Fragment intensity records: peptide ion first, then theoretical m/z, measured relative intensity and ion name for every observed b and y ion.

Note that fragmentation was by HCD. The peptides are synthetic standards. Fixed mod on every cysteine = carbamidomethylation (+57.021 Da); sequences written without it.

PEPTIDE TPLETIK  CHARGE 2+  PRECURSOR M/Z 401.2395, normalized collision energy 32
147.1128 31 y1+
199.1077 8 b2+
260.1969 11 y2+
312.1918 2 b3+
350.7156 100 y6++
361.2445 14 y3+
441.2344 16 b4+
490.2871 27 y4+
542.2820 6 b5+
603.3712 57 y5+
700.4240 28 y6+

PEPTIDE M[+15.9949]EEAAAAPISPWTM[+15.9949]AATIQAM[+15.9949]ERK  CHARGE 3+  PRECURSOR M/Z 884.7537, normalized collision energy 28
147.1128 18 y1+
277.0853 81 b2+
406.1279 63 b3+
477.1650 39 b4+
548.2021 35 b5+
619.2392 44 b6+
650.3290 15 y5+
690.2763 42 b7+
778.3876 22 y6+
833.4080 48 y14++
876.9240 89 y15++
981.9924 100 y17++
992.5193 17 y8+
1017.5110 41 y18++
1053.0295 32 y19++
1063.5564 15 y9+
1088.5481 27 y20++
1124.0667 17 y21++
1188.5880 25 y22++
1281.6290 20 y11+

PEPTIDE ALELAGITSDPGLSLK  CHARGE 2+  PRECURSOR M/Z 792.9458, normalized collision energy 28
147.1128 14 y1+
185.1284 41 b2+
260.1969 6 y2+
314.1711 67 b3+
347.2289 12 y3+
427.2551 29 b4+
498.2922 25 b5+
555.3137 36 b6+
614.3872 77 y6+
636.3639 5 y13++
668.3978 19 b7+
700.8852 7 y14++
729.4141 14 y7+
816.4462 27 y8+
917.4938 94 y9+
971.5044 5 b10+
1030.5779 24 y10+
1087.5994 100 y11+
1158.6365 48 y12+
1271.7206 14 y13+
1400.7632 5 y14+

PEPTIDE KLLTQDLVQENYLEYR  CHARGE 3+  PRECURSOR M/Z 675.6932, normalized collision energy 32
175.1190 22 y1+
242.1863 5 b2+
290.6581 1 y4++
292.6920 2 b5++
338.1823 77 y2+
350.2054 9 b6++
355.2704 19 b3+
372.1898 1 y5++
406.7475 5 b7++
456.3181 7 b4+
467.2249 59 y3+
520.3110 2 b9++
557.7618 2 y8++
580.3090 90 y4+
584.3766 10 b5+
584.8323 3 b10++
641.8537 1 b11++
699.4036 100 b6+
723.3854 6 b12++
743.3723 49 y5+
812.4876 97 b7+
857.4152 64 y6+
911.5560 52 b8+
986.4578 68 y7+
1039.6146 11 b9+
1114.5164 57 y8+
1168.6572 5 b10+
1213.5848 6 y9+
1282.7002 5 b11+
1326.6688 1 y10+
1441.6958 1 y11+

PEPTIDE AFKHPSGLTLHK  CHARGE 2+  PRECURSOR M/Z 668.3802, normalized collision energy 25
147.1128 7 y1+
284.1717 13 y2+
347.2078 8 b3+
426.7505 4 y8++
484.2667 26 b4+
495.2800 25 y9++
498.3035 3 y4+
559.3275 18 y10++
581.3195 9 b5+
595.3275 29 b11++
632.8617 4 y11++
755.4410 3 y7+
852.4938 100 y8+
989.5527 34 y9+
1052.5887 11 b10+
1189.6477 5 b11+

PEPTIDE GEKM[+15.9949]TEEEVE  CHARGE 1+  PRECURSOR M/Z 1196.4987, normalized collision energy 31
315.1663 67 b3+
462.2017 73 b4+
563.2494 39 b5+
692.2920 100 b6+
735.3043 16 y6+
821.3345 59 b7+
950.3771 72 b8+
1010.4347 21 y8+
1049.4456 96 b9+

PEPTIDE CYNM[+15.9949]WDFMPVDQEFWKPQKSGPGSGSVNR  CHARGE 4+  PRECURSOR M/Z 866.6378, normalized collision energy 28
159.0923 24 immonium W
175.1190 16 y1+
324.1013 23 b2+
387.1987 12 y8++
438.1442 39 b3+
532.2838 5 y5+
585.1796 20 b4+
619.3158 5 y6+
635.8286 64 y13++
663.6694 5 y18+++
676.3373 12 y7+
699.8760 28 y14++
702.0117 8 y19+++
767.3854 76 y21+++
773.3900 21 y8+
792.9157 20 y15++
811.0656 15 y22+++
830.4115 31 y9+
866.4499 96 y16++
886.2858 14 b6+
898.4307 6 y24+++
917.4435 38 y10+
930.9712 18 y17++
995.0005 23 y18++
1033.3542 15 b7+
1045.5385 11 y11+
1052.5139 36 y19++
1102.0482 11 y20++
1150.5746 100 y21++
1164.3948 11 b8+
1216.0948 7 y22++
1270.6498 58 y13+
1289.6290 7 y23++
1347.1425 7 y24++
1398.7448 10 y14+

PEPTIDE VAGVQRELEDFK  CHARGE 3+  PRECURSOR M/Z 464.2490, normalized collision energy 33
147.1128 39 y1+
171.1128 22 b2+
228.1343 7 b3+
294.1812 100 y2+
409.2082 10 y3+
532.7722 6 y8++
538.2507 5 y4+
582.3064 4 y9++
610.8171 68 y10++
646.3357 80 y11++
651.3348 3 y5+
740.4050 1 b7+
780.3774 2 y6+
936.4785 3 y7+
1064.5371 3 y8+
1097.5586 1 b10+

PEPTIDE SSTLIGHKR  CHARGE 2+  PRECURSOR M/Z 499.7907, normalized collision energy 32
175.0713 9 b2+
175.1190 33 y1+
276.1190 16 b3+
303.2139 8 y2+
305.6928 15 y5++
362.2348 13 y6++
389.2031 14 b4+
412.7587 23 y7++
440.2728 12 y3+
456.2747 14 y8++
497.2943 100 y4+
502.2871 1 b5+
610.3784 85 y5+
696.3675 2 b7+
723.4624 41 y6+
824.5101 19 y7+

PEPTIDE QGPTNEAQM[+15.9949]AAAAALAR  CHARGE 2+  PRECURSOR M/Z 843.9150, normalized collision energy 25
175.1190 14 y1+
246.1561 47 y2+
359.2401 64 y3+
430.2773 61 y4+
501.3144 34 y5+
572.3515 56 y6+
643.3886 41 y7+
652.3248 12 y13++
714.4257 40 y8+
751.3750 100 y15++
779.8857 58 y16++
861.4611 46 y9+
989.5197 60 y10+
1060.5568 86 y11+
1189.5994 34 y12+
1303.6423 31 y13+

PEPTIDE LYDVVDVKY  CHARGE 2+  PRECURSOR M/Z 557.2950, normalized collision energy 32
182.0812 18 y1+
277.1547 39 b2+
310.1761 92 y2+
392.1816 74 b3+
409.2445 46 y3+
491.2500 11 b4+
500.7529 2 y8++
524.2715 32 y4+
590.3184 2 b5+
623.3399 35 y5+
705.3454 4 b6+
722.4083 17 y6+
837.4352 100 y7+
1000.4986 32 y8+

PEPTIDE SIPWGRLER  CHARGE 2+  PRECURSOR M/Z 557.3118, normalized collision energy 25
175.1190 28 y1+
201.1234 12 b2+
457.2538 100 y7++
513.7958 2 y8++
541.2769 2 b5+
630.3682 1 y5+
697.3780 2 b6+
816.4475 2 y6+
913.5002 11 y7+
939.5047 21 b8+